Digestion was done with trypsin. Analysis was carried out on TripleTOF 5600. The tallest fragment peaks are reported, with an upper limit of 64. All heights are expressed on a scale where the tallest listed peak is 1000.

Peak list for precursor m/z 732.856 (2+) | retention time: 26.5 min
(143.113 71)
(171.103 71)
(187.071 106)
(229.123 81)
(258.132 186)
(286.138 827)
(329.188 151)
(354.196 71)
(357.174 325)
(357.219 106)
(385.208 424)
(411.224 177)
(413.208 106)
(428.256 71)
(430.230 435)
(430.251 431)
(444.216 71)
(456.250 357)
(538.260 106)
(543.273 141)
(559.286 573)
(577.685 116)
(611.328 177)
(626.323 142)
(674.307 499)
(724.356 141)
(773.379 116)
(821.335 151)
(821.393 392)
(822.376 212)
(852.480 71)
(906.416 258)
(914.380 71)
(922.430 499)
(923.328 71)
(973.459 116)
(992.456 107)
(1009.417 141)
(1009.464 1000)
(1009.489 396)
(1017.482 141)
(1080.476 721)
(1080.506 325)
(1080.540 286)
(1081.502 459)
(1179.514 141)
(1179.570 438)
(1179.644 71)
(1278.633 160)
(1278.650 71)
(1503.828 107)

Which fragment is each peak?
b2 = 187.071; b3 = 286.138; b4 = 385.208; y4-NH3 = 413.208; b5 = 456.250; b6 = 543.273; y5 = 559.286; b7-H2O = 626.323; y6 = 674.307; b8-H2O = 773.379; y7 = 821.393; b9 = 906.416; y8 = 922.430; y9 = 1009.464; y10 = 1080.506; y11 = 1179.570; y12 = 1278.633

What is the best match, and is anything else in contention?
1. GEVVASTFDEPASR - 0.99

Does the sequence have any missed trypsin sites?
Missed cleavages: none.

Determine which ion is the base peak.
The annotation at m/z 1009.464 is y9, which stands for the last 9 residues (STFDEPASR), charge 1+.